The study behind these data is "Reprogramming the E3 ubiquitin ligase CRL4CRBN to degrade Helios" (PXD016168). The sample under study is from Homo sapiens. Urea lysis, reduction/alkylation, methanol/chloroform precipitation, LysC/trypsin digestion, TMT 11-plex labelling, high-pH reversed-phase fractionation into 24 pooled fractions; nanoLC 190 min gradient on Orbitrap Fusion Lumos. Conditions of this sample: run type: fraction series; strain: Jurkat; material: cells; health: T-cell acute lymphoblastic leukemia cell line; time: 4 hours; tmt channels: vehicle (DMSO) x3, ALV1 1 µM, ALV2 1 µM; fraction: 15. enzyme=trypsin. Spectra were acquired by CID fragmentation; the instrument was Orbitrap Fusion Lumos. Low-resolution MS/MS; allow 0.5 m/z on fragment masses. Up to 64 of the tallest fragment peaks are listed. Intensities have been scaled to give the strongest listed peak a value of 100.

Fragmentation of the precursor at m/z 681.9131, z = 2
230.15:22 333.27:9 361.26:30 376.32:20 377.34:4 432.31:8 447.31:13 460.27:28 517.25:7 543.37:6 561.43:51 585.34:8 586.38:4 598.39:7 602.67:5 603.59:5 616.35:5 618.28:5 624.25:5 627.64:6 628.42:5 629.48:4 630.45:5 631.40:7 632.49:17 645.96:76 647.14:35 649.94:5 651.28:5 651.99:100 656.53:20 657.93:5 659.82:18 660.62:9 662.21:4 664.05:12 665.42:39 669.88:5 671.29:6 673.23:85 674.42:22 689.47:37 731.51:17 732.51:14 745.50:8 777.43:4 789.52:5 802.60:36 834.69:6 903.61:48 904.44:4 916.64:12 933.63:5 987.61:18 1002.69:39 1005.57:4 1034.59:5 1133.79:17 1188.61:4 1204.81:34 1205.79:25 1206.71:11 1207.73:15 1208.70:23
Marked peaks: 333.27 is a1, 361.26 is b1, 376.32 is y1, 377.34 is y1 13C, 432.31 is a2, 447.31 is y2, 460.27 is b2, 561.43 is y3 or b3, 632.49 is y4, 656.53 is b4-18, 673.23 is prec-18^2, 689.47 is y5, 731.51 is b5, 802.60 is y6, 903.61 is y7, 904.44 is y7 13C, 916.64 is b7, 987.61 is b8, 1002.69 is y8
Proposed peptide: [+229.1629]-MVTLGANAK[+229.1629]
Probability correct: 0.99
Mods: a TMT 6/10/11-plex tag on the N-terminus and a TMT 6/10/11-plex tag on K9 | Mass error: +0.7 ppm | Share of listed intensity explained: 44% | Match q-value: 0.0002 | Protein's organism: Homo sapiens | Neutral mass: 1361.812 Da